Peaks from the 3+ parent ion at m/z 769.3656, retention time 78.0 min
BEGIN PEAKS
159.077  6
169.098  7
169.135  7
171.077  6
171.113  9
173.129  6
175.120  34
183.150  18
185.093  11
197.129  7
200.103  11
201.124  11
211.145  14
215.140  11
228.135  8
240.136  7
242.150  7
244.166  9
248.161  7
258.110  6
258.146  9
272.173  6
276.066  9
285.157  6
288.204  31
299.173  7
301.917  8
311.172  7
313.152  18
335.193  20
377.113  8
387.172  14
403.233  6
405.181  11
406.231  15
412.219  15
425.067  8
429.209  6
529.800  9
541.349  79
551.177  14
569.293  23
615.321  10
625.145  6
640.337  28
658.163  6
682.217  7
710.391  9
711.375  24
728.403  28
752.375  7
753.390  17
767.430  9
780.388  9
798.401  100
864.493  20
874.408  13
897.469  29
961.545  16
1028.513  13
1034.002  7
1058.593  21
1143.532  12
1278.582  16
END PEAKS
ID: VASM(+15.99)PLISSTC(+57.02)DMVSAAYASTK
Match probability: 99%
Modified residues: oxidation on M4 and carbamidomethylation on C11
Theoretical neutral mass: 2305.0640 Da
Precursor error: +4.8 ppm
Explained intensity: 50%
Organism: Homo sapiens
Neutral mass: 2305.075 Da
Stretches of unproven order: V1-A2, P5-L6, S8-C11, T21-K22
What each peak is:
248.161  y(2)
335.193  y(3)
406.231  y(4)
569.293  y(5)
640.337  y(6)
711.375  y(7)
798.401  y(8)
897.469  y(9)
1028.513  y(10)
1143.532  y(11)
171.113  b(2)
258.146  b(3)
405.181  b(4)
615.321  b(6)
728.403  b(7)
1278.582  b(12)
780.388  y(8)-H2O
240.136  b(3)-H2O
387.172  b(4)-H2O
710.391  b(7)-H2O
159.077  AS internal
173.129  IS-CO internal
183.150  PL-CO internal
201.124  IS internal
211.145  PL internal
276.066  C(+57.02)D internal
377.113  TC(+57.02)D internal

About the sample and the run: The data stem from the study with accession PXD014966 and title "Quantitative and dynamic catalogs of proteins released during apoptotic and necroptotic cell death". The analysed material came from Homo sapiens. Experimental condition: time: 1 h; method: label-free. Peptides were generated by digestion with trypsin. The fragmentation method was HCD.